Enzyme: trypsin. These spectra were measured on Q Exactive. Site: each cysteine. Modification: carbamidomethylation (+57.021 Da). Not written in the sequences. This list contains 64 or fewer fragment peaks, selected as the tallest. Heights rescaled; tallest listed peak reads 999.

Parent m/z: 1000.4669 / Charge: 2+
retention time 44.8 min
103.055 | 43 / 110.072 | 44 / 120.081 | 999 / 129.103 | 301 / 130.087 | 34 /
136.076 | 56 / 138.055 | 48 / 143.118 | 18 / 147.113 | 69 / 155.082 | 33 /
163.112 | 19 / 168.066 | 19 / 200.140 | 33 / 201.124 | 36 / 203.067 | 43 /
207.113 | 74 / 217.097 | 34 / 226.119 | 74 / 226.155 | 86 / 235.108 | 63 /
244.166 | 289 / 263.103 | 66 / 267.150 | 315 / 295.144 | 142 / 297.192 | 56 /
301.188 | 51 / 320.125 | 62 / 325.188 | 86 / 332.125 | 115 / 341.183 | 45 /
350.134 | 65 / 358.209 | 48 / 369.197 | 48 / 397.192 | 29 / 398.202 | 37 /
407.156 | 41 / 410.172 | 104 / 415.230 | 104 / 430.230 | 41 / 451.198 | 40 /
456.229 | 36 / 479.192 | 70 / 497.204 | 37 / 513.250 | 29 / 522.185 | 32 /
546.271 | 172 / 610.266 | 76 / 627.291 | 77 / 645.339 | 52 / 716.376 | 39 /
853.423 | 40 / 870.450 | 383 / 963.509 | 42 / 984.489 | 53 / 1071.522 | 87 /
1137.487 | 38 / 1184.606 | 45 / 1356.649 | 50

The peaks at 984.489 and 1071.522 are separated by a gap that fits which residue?
The gap is 87.033, which matches serine (S), residue mass 87.032.

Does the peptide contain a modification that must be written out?
Negative.

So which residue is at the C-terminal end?
K, that is, lysine.

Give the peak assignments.
147.113 [y1 +K], 244.166 [y2 +P], 358.209 [y3 +N], 415.230 [y4 +G], 546.271 [y5 +M], 645.339 [y6 +V], 716.376 [y7 +A], 870.450 [y9 +PG], 984.489 [y10 +N], 1071.522 [y11 +S], 1184.606 [y12 +L], 1356.649 [y14 +GD], 295.144 [b2 +FF], 410.172 [b3 +D], 497.204 [b4 +S], 129.103 [y1-18], 130.087 [y1-17], 226.155 [y2-18], 341.183 [y3-17], 398.202 [y4-17], 853.423 [y9-17], 479.192 [b4-18], 267.150 [a2], 155.082 [PG internal], 201.124 [LS internal], 203.067 [DS internal], 207.113 [SF-28 internal], 217.097 [SF-18 internal], 226.119 [PGA internal], 235.108 [SF internal], 263.103 [FD internal], 320.125 [FGD internal], 325.188 [PGAV internal], 332.125 [FDS-18 internal], 350.134 [FDS internal], 407.156 [DSFG internal], 456.229 [PGAVM internal], 513.250 [PGAVMG internal], 120.081 [imm F]

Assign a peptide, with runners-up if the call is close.
#1 FFDSFGDLSNPGAVMGNPK - 99%

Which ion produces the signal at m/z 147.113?
The peak at m/z 147.113 comes from y1, that is, the last residue (K), charge 1+.

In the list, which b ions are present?
b2, b3 and b4.

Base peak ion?
m/z: 120.081 | Ion: imm F | Description: the immonium ion of phenylalanine